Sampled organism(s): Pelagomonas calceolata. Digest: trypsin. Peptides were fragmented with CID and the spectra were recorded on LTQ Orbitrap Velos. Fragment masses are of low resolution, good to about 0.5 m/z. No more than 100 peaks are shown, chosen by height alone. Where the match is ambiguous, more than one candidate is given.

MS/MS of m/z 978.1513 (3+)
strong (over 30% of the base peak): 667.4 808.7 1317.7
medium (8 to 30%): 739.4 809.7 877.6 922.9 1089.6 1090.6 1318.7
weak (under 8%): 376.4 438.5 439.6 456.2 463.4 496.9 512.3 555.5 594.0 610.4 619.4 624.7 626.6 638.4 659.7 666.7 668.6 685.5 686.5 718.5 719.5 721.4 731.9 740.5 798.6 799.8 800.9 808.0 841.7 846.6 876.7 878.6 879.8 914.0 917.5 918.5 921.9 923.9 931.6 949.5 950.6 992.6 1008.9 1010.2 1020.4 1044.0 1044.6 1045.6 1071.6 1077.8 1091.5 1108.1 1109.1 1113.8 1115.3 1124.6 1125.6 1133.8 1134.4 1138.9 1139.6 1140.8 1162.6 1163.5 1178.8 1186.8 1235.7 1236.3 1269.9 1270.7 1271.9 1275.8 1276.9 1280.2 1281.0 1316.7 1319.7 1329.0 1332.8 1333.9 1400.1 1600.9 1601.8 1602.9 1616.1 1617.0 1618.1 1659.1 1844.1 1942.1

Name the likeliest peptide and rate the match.
[TMT6plex]-GMSGGVQAGDPMPGEGPWDPIGFSK[TMT6plex] (prob. 99%)

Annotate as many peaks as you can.
y13++	808.7
b12	1317.7
y4	667.4
b12 iso1	1318.7
y15++	922.9
b10	1089.6
y6	877.6
b10 iso1	1090.6
y6 iso1	878.6
y4 iso1	668.6
y10	1332.8
b8	917.5
y17++	1008.9
b15	1600.9
y7	992.6
b15 iso1	1601.8
b6	718.5
y18++	1044.0
b21++	1133.8
b7	846.6
y10 iso1	1333.9
y2	463.4
y9	1275.8
b5	619.4
y3	610.4
b23++	1235.7
y1	376.4
b8 iso1	918.5
y19++	1108.1
y9 iso1	1276.9
b6 iso1	719.5

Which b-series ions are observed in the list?
b5, b6, b7, b8, b10, b12, b15, b21 and b23.

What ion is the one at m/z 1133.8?
The ion b21++ gives the peak at m/z 1133.8; it corresponds to the first 21 residues (GMSGGVQAGDPMPGEGPWDPI), charge 2+.

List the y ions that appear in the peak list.
y1, y2, y3, y4, y6, y7, y9, y10, y13, y15, y17, y18 and y19.